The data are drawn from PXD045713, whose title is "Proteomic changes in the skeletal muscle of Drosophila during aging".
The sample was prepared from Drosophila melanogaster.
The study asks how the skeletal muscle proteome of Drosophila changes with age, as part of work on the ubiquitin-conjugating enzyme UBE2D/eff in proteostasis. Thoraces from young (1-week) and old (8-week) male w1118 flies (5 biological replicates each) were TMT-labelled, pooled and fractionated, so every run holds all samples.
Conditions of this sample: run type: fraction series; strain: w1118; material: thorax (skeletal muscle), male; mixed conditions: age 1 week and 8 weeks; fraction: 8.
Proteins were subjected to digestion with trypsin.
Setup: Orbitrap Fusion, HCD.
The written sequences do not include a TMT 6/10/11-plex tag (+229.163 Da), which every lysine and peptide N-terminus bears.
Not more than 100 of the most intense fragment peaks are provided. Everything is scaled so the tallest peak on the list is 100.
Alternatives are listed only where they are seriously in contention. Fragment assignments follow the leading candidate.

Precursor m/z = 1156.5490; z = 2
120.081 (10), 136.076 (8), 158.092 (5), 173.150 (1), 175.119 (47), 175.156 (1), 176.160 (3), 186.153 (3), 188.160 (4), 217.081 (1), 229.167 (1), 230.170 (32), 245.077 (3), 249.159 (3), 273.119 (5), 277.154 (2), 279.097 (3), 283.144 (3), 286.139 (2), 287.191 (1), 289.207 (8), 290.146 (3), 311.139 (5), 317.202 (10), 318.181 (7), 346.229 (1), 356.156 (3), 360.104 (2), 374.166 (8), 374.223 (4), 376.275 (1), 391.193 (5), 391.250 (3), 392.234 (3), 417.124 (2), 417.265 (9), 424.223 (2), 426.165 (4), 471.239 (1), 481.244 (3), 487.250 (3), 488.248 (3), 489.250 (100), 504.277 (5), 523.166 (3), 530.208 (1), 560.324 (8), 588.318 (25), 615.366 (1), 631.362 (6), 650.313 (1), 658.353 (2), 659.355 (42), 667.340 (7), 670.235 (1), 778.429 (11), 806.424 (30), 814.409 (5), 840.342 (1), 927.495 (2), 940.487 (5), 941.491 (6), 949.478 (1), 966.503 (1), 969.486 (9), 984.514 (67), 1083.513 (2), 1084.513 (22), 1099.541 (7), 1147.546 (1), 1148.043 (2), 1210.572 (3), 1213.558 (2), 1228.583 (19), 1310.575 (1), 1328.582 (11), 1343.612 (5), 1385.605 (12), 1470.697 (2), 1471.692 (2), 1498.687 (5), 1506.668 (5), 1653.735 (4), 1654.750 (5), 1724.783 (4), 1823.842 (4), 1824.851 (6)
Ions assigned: immonium F 120.08; immonium Y 136.08; y1-17 158.09; y1 175.12; int(TD) 217.08; cleaved tag 230.17; int(DE) 245.08; int(YI-28) 249.16; y2-17 273.12; int(YI) 277.15; int(YD) 279.10; int(FY-28) 283.14; int(DVA) 286.14; a1 289.21; y2 290.15; int(FY) 311.14; b1 317.20; int(VAF) 318.18; a2 346.23; int(DED) 360.10; y3-17 374.17; b2 374.22; y3 391.19; int(DEDG) 417.12; int(LFY) 424.22; int(FYD) 426.17; b3-18 471.24; int(VAFY) 481.24; y4-17 487.25; b3 489.25; y4 504.28; int(YDED) 523.17; a4 560.32; b4 588.32; a5 631.36; y5-17 650.31; b5 659.36; y5 667.34; a6 778.43; b6 806.42; y6 814.41; y7 927.50; a7 941.49; y8-18 966.50; b7 969.49; y8 984.51; b8 1084.51; y9 1099.54; prec-18^2 1147.55; prec-17^2 1148.04; y10-18 1210.57; b9 1213.56; y10 1228.58; b10-18 1310.58; b10 1328.58; y11 1343.61; b11 1385.61; a12 1470.70; a12 M+1 1471.69; b12 1498.69; y12 1506.67; y13 1653.74; y13 M+1 1654.75; y14 1724.78; y15 1823.84; y15 M+1 1824.85
Candidate peptides: {"SGDVAFYDEDGLFYITDR": 0.99}
Elemental formula: C102[13C]4H151N22[15N]O35; Monoisotopic mass: 2311.0847 Da; Precursor error: -0.6 ppm; Share of listed intensity explained: 93%; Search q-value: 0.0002; Precursor neutral mass: 2311.083 Da; Order taken from the database: none